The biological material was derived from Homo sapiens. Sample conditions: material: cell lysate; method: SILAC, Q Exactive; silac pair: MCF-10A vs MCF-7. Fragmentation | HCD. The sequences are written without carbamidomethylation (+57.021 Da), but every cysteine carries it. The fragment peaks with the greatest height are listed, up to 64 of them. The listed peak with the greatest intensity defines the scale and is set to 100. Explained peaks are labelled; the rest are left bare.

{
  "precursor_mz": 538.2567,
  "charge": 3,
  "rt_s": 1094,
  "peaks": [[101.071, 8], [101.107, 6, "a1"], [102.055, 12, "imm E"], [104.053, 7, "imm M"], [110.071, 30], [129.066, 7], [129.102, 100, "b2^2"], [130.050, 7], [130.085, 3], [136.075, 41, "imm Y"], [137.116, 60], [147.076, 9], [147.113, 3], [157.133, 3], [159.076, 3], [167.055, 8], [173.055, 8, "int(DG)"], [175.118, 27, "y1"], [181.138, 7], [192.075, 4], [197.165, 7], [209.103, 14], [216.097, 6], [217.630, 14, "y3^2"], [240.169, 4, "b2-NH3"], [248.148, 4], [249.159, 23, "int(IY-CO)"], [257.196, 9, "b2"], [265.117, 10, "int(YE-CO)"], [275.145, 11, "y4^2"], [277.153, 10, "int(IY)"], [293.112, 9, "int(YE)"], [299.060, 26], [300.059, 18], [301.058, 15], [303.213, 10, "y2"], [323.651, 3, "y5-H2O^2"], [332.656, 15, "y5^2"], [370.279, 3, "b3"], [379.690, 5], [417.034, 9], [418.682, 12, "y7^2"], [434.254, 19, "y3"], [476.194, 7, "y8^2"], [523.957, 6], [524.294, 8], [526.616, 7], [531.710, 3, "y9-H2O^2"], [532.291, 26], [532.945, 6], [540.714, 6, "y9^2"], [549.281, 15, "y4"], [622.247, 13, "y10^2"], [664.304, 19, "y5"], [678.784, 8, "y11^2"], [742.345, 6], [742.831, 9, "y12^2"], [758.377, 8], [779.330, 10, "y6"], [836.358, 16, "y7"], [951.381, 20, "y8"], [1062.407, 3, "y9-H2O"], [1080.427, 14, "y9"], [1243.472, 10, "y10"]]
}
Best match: KKIYEDGDDDMKR
How sure: secure
Modifications: none; Elemental formula: C67H109N19O25S; Intensity explained: 61%; From protein: Calcyclin-binding protein (CACYBP, Q9HB71); Residues: 196-208; Protein's organism: Homo sapiens; Precursor neutral mass: 1611.748 Da; Order not fixed by the main ion series: none